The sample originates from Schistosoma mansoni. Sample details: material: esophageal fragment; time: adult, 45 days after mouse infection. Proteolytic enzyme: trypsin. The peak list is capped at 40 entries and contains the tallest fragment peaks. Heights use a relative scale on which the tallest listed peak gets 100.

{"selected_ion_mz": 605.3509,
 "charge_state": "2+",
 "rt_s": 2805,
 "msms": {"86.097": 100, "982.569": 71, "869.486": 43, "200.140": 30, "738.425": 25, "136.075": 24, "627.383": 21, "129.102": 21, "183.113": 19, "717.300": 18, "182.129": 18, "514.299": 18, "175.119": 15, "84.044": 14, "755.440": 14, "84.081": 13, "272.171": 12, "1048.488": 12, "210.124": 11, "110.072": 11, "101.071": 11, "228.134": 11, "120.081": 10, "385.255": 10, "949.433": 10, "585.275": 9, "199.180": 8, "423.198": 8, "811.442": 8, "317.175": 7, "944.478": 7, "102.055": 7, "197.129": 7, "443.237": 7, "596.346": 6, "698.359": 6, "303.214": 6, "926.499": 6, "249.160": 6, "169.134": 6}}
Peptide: QVINQIELPR
ID confidence: 99%
Also possible: none
Mods: none
Precursor mass error: -0.4 ppm
Intensity explained: 59%
Backbone bonds with an ion: 8 of 9
Precursor neutral mass: 1208.687 Da
Fragment ions:
mz,ion
175.119,y1+ +R
272.171,y2+ +P
385.255,y3+ +L
514.299,y4+ +E
627.383,y5+ +I
755.440,y6+ +Q
869.486,y7+ +N
982.569,y8+ +I
228.134,b2+ +QV
210.124,b2-H2O+
101.071,a1+
200.140,a2+
596.346,precursor-H2O++
84.044,immonium E-H2O
86.097,immonium L/I
102.055,immonium E